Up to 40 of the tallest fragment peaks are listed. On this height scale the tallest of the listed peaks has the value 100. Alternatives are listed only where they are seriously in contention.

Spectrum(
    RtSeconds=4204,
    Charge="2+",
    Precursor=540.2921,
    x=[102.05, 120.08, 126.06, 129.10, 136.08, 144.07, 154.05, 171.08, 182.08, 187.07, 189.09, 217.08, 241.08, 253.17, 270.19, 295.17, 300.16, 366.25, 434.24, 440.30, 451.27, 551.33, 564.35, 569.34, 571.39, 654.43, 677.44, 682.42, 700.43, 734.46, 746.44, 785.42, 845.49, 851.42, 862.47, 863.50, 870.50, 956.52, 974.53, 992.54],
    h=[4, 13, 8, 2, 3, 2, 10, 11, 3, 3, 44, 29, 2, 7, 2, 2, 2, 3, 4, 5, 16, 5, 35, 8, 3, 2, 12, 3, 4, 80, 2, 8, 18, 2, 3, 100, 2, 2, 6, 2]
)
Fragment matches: 182.08 [y_1 +Y], 295.17 [y_2 +L], 451.27 [y_3 +R], 564.35 [y_4 +L], 677.44 [y_5 +L], 734.46 [y_6 +G], 863.50 [y_7 +E], 992.54 [y_8 +E], 217.08 [b_2 +SE], 785.42 [b_7], 434.24 [y_3-NH3], 845.49 [y_7-H2O], 974.53 [y_8-H2O], 189.09 [a_2], 187.07 [int(EG)], 270.19 [int(LR)], 300.16 [int(EGL)], 440.30 [int(GLLR)], 102.05 [imm(E)], 136.08 [imm(Y)]
Top hit: SEEGLLRLY (confident)
Modified residues: none
Molecular formula: C48H78N12O16
Precursor error: +3.5 ppm
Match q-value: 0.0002
Measured neutral mass: 1078.570 Da
Order not shown by the fragments: none

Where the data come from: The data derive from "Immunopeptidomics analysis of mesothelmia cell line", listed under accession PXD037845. The analysed material came from Homo sapiens. Prep note: protease digestion skipped. Measurements were performed with Orbitrap Fusion as the instrument.